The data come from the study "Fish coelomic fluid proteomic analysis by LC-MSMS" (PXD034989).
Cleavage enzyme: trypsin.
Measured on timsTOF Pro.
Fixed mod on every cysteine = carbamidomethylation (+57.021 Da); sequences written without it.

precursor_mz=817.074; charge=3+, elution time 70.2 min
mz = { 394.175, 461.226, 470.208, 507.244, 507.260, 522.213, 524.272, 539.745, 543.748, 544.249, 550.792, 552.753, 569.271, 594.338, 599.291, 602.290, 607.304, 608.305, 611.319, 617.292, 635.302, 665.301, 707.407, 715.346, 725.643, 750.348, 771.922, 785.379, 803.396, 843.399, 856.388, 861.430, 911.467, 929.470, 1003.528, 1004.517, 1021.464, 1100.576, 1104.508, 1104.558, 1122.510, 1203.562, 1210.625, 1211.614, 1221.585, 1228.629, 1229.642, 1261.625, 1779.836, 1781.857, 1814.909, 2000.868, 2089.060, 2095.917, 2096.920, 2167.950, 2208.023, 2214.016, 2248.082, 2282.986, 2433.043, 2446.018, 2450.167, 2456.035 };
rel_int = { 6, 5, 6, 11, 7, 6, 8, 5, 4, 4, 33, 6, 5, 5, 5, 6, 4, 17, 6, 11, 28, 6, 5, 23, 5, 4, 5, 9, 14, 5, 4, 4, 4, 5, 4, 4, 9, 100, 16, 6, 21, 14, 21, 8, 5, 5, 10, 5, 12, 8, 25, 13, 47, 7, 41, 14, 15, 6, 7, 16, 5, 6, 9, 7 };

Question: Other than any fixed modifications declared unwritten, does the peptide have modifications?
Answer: None.

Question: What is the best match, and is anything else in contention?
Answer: YELTQPASMTVQPGQPLTISCK
Reliability: 99%
Also possible: -

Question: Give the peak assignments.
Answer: 394.175 [y3 +SCK], 507.260 [y4 +I], 608.305 [y5 +T], 1003.528 [y9], 1100.576 [y10 +P], 550.792 [y10++], 1228.629 [y11 +Q], 1814.909 [y17], 507.244 [b4], 635.302 [b5 +Q], 803.396 [b7 +PA], 1021.464 [b9 +SM], 1122.510 [b10 +T], 1221.585 [b11 +V], 929.470 [y8-NH3], 1210.625 [y11-H2O], 1211.614 [y11-NH3], 617.292 [b5-H2O], 785.379 [b7-H2O], 1104.508 [b10-H2O], 1203.562 [b11-H2O], 607.304 [a5]

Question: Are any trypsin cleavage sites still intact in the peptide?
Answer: None.

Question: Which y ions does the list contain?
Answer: y3, y4, y5, y9, y10, y11 and y17.